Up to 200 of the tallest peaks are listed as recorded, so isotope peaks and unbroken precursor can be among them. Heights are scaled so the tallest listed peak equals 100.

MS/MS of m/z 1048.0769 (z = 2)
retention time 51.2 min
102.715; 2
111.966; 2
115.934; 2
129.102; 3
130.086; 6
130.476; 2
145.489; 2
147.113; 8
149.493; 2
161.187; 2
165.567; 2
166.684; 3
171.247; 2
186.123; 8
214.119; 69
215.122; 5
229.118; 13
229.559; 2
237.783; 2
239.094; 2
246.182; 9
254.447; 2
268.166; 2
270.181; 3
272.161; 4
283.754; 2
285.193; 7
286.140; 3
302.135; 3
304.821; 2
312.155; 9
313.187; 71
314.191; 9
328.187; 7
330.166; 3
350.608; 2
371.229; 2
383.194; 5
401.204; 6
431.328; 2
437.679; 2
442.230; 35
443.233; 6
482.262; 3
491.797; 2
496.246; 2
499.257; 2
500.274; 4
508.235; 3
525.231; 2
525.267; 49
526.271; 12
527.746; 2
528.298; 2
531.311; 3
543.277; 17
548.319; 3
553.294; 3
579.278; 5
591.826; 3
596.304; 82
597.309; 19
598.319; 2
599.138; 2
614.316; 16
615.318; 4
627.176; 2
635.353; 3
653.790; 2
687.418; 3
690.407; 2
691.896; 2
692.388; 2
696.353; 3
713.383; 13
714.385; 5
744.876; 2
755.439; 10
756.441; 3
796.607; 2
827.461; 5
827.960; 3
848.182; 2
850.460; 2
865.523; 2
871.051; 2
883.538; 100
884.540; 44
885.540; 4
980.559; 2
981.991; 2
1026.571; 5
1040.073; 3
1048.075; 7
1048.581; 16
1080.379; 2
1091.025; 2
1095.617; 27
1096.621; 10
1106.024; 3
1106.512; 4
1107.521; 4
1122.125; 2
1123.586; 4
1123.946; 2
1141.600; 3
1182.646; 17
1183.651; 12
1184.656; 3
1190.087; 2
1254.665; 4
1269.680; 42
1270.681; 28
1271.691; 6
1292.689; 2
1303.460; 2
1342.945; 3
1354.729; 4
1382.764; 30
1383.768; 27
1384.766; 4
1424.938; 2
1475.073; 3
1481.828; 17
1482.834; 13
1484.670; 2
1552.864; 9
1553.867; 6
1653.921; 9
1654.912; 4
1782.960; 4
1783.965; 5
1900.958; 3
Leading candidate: (carb)-AVVETAVISSPDPVRGEVVK
Match probability: 0.99
Modified residues: carbamylation on the N-terminus
Formula: C91H155N25O31
Calculated mass: 2094.1321 Da
Mass error: +3.4 ppm
Intensity explained: 84%
Bond coverage: 14 of 19
Order not shown by the fragments: A1-V2, P11-D12, P13-V14, G16-V18
Annotation: y1-H2O (129.102), y1-NH3 (130.086), y1 (147.113), a2 (186.123), b2 (214.119), b2 13C (215.122), internal-VE (229.118), y2 (246.182), internal-TAV (272.161), a3 (285.193), internal-GEV (286.140), internal-ETA (302.135), internal-DPV (312.155), b3 (313.187), b3 13C (314.191), internal-VVE (328.187), internal-VET (330.166), internal-AVIS (371.229), internal-VETA (401.204), b4 (442.230), b4 13C (443.233), b5-H2O (525.267), b5-H2O 13C (526.271), y5 (531.311), b5 (543.277), y11^2 (591.826), b6-H2O (596.304), b6-H2O 13C (597.309), b6 (614.316), b6 13C (615.318), y6 (687.418), b7 (713.383), b7 13C (714.385), y16^2 (827.461), y16^2 13C (827.960), y8-H2O (865.523), y8 (883.538), y8 13C (884.540), y8 13C2 (885.540), y9-H2O (980.559), precursor^2 (1048.075), precursor^2 13C (1048.581), y10 (1095.617), y10 13C (1096.621), y11 (1182.646), y11 13C (1183.651), y11 13C2 (1184.656), y12 (1269.680), y12 13C (1270.681), y12 13C2 (1271.691), y13 (1382.764), y13 13C (1383.768), y13 13C2 (1384.766), y14 (1481.828), y14 13C (1482.834), y15 (1552.864), y15 13C (1553.867), y16 (1653.921), y16 13C (1654.912), y17 (1782.960), y17 13C (1783.965)

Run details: Sample origin: Homo sapiens. Sample details: clinical group: histologically normal; time: adult; material: kidney; extract: basic reversed-phase peptide fractionation; method: basic reversed-phase fractionation, LTQ Orbitrap Velos; fraction: 07. Precursor fragmentation: HCD.